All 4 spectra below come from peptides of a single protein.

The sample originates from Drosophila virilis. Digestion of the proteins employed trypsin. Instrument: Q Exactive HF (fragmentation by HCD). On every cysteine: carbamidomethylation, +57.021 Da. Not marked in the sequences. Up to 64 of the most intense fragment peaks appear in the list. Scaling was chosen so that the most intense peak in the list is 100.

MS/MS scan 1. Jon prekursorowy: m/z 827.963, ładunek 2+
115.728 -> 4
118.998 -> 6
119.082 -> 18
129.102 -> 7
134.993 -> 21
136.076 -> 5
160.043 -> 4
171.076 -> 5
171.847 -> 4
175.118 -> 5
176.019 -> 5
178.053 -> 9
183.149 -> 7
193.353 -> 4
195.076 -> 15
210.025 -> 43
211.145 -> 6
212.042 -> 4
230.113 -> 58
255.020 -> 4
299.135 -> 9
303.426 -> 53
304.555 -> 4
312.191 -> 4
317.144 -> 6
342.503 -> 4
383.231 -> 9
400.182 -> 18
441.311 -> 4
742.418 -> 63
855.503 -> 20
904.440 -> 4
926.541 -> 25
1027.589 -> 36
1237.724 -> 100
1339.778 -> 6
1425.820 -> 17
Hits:
  TQSTPITALPVTAAQR (prob. 99%)
Fragment annotation: 175.118 is y1 | 183.149 is PI-28 internal | 211.145 is PI internal | 230.113 is b2 | 299.135 is b3-18 | 312.191 is TPI internal | 317.144 is b3 | 383.231 is PITA internal | 400.182 is b4-18 | 742.418 is y7 | 855.503 is y8 | 926.541 is y9 | 1027.589 is y10 | 1237.724 is y12

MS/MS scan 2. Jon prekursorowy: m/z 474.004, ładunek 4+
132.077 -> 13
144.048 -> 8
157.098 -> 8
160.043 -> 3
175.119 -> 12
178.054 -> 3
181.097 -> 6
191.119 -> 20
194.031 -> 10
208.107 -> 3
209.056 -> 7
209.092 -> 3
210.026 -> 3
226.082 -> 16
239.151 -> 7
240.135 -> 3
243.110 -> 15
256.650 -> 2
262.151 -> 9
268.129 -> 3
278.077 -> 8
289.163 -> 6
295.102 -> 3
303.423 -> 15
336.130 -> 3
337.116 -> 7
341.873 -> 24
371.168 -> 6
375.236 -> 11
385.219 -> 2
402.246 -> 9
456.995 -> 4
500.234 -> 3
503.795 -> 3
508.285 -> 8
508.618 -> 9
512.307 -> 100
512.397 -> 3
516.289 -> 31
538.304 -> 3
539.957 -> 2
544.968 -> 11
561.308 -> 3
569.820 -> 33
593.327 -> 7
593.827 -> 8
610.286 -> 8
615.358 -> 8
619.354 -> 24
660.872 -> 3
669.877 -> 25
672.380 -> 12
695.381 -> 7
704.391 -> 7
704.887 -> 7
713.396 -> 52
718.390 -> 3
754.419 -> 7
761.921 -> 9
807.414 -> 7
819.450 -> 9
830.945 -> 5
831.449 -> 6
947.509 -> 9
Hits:
  NQQPSTVDLRLEHLSR (prob. 99%)
Fragment annotation: 175.119 is y1 | 226.082 is b2-17 | 243.110 is b2 | 256.650 is y4^2 | 262.151 is y2 | 341.873 is y8^3 | 371.168 is b3 | 375.236 is y3 | 385.219 is DLR internal | 500.234 is PSTVD internal | 503.795 is y8-17^2 | 508.285 is y13^3 | 508.618 is y13^3 13C | 512.307 is y8^2 | 561.308 is y9-17^2 | 569.820 is y9^2 | 619.354 is y10^2 | 660.872 is y11-18^2 | 669.877 is y11^2 | 704.391 is y12-18^2 | 704.887 is y12-17^2 | 713.396 is y12^2 | 754.419 is y6 | 761.921 is y13^2

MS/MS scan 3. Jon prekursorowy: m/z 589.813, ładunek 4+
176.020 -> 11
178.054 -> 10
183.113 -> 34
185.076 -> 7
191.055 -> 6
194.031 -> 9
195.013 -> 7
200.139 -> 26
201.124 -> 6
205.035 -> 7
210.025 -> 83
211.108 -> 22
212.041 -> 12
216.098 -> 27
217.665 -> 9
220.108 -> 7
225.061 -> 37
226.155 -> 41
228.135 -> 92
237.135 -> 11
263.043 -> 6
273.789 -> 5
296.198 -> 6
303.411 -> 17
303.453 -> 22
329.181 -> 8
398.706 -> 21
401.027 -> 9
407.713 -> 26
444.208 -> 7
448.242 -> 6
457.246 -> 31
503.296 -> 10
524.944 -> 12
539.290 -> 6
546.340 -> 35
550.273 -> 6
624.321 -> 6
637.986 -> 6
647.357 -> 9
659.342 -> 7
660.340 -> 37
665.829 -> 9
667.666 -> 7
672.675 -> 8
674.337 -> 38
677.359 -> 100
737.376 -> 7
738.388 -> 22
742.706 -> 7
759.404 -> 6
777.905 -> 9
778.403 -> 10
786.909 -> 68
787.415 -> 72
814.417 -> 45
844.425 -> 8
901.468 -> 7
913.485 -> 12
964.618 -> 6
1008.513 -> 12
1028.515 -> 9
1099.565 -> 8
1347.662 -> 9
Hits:
  LNLSQLDPKTFADVHSSGLASR (prob. 99%)
Fragment annotation: 183.113 is LS-18 internal | 200.139 is a2 | 201.124 is LS internal | 211.108 is b2-17 | 216.098 is SQ internal | 226.155 is PK internal | 228.135 is b2 | 237.135 is VH internal | 329.181 is LSQ internal | 398.706 is y8-18^2 | 407.713 is y8^2 | 444.208 is SQLD internal | 448.242 is y9-18^2 | 457.246 is y9^2 | 503.296 is y5 | 524.944 is y15^3 | 659.342 is y7-18 | 660.340 is PKTFAD internal | 665.829 is y13-17^2 | 672.675 is y19^3 | 674.337 is y13^2 | 677.359 is y7 | 738.388 is y14^2 | 777.905 is y15-18^2 | 778.403 is y15-17^2 | 786.909 is y15^2 | 787.415 is y15^2 13C | 814.417 is y8 | 844.425 is y16^2 | 913.485 is y9 | 1008.513 is y19^2 | 1028.515 is y10 | 1347.662 is y13

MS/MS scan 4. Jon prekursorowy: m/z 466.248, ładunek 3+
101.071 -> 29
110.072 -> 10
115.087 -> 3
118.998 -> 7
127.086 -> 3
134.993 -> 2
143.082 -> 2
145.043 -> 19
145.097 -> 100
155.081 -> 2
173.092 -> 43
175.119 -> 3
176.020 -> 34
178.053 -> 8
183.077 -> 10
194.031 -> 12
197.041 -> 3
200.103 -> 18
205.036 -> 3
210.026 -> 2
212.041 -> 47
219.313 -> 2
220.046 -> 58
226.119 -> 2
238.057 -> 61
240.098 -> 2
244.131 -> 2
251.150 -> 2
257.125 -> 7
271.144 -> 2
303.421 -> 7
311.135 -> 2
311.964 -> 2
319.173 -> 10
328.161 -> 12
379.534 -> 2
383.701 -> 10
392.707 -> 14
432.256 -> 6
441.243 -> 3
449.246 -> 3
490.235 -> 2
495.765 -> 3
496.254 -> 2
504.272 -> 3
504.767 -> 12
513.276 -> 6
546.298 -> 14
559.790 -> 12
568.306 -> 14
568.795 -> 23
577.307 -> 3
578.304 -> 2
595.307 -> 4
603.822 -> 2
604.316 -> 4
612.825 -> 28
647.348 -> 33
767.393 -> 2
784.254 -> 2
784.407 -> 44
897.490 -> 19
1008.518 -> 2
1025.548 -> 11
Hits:
  TAAQQLHTNLGSR (prob. 99%)
Fragment annotation: 101.071 is imm(Q) | 110.072 is imm(H) | 115.087 is AA-28 internal | 143.082 is AA internal | 145.097 is a2 | 155.081 is b2-18 | 173.092 is b2 | 175.119 is y1 | 200.103 is AQ internal | 226.119 is b3-18 | 244.131 is b3 | 251.150 is LH internal | 257.125 is QQ internal | 319.173 is y3 | 328.161 is AQQ internal | 383.701 is y7-18^2 | 392.707 is y7^2 | 432.256 is y4 | 441.243 is AQQL internal | 449.246 is y8^2 | 504.272 is y9-18^2 | 504.767 is y9-17^2 | 513.276 is y9^2 | 546.298 is y5 | 568.795 is y10-17^2 | 577.307 is y10^2 | 603.822 is y11-18^2 | 604.316 is y11-17^2 | 612.825 is y11^2 | 647.348 is y6 | 784.407 is y7 | 897.490 is y8 | 1008.518 is y9-17 | 1025.548 is y9

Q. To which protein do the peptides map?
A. Uncharacterized protein (Dvir\GJ10887, B4M473).

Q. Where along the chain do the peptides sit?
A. TAAQQLHTNLGSR (32-44), LNLSQLDPKTFADVHSSGLASR (85-106), NQQPSTVDLRLEHLSR (413-428), TQSTPITALPVTAAQR (429-444).

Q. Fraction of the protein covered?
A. Of 1031 residues, they cover 67 (6%).